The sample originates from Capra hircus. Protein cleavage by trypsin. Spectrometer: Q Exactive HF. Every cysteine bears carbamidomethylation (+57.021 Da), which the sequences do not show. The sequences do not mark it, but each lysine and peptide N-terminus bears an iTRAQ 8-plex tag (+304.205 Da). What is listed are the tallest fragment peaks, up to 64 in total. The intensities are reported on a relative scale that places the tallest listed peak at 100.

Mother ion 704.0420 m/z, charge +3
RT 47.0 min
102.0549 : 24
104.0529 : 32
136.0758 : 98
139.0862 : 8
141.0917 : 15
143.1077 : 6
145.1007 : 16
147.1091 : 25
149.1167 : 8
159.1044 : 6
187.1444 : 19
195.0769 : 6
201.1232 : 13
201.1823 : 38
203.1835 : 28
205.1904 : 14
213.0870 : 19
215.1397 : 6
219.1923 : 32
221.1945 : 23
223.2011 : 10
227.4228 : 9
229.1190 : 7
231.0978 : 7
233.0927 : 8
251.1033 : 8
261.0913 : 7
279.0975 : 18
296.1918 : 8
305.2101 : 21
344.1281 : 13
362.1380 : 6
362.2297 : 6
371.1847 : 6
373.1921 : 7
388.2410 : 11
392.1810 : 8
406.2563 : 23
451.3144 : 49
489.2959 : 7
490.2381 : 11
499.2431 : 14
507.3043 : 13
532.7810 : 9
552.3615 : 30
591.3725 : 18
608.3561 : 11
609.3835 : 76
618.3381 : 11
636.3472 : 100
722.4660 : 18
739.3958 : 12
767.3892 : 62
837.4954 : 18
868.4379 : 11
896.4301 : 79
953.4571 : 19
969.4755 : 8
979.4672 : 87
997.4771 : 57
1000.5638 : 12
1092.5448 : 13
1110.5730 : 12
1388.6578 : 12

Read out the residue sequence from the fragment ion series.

With a charge of 3+, the precursor at m/z 704.0420 amounts to 2109.104 Da as a neutral molecule.

The y series is read from the C-terminus and starts from water plus a proton (19.018):
y1 451.3144: +432.2966 = K(+304.21)
y2 552.3615: +101.0471 = T
y3 609.3835: +57.0220 = G
y4 722.4660: +113.0825 = L/I
y5 837.4954: +115.0294 = D
y6 1000.5638: +163.0684 = Y
Delta mass, final y ion to intact peptide (MH+): 1109.55 = a gap that this step does not resolve

b series read N-terminus first; origin at a proton (1.007):
b1 406.2563: +405.2490 = T with the terminal +304.21
b2 507.3043: +101.0480 = T
b3 636.3472: +129.0429 = E
b4 767.3892: +131.0420 = M
b5 896.4301: +129.0409 = E
b6 997.4771: +101.0470 = T
b7 1110.5730: +113.0959 = L/I
b9 1388.6578: +278.0848 = perhaps D + Y, or M + M(+15.99) (order unknown)

The sequence assigned to this spectrum is TTEMETIYDLGTK, and its computed mass is 2109.112 Da. Telling L from I takes more than these masses.

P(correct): 99%
Fragment assignments: 636.3472 b3 | 136.0758 imm. Y | 979.4672 b6-18 | 896.4301 b5 | 609.3835 y3 | 767.3892 b4 | 997.4771 b6 | 451.3144 y1 | 104.0529 imm. M | 552.3615 y2 | 102.0549 imm. E | 406.2563 b1 | 305.2101 tag ion | 213.0870 int. TE-18 | 187.1444 int. TI-28 | 722.4660 y4 | 591.3725 y3-18 | 837.4954 y5 | 279.0975 int. YD | 1092.5448 b7-18 | 344.1281 int. TEM-18 | 201.1232 int. DL-28 | 507.3043 b2 | 739.3958 a4 | 1388.6578 b9 | 1000.5638 y6 | 1110.5730 b7 | 868.4379 a5 | 608.3561 a3 | 618.3381 b3-18 | 969.4755 a6 | 296.1918 y3-18^2 | 233.0927 int. EM-28 | 392.1810 int. IYD | 251.1033 int. YD-28 | 261.0913 int. EM | 231.0978 int. TE | 229.1190 int. DL | 489.2959 b2-18 | 215.1397 int. TI | 362.1380 int. TEM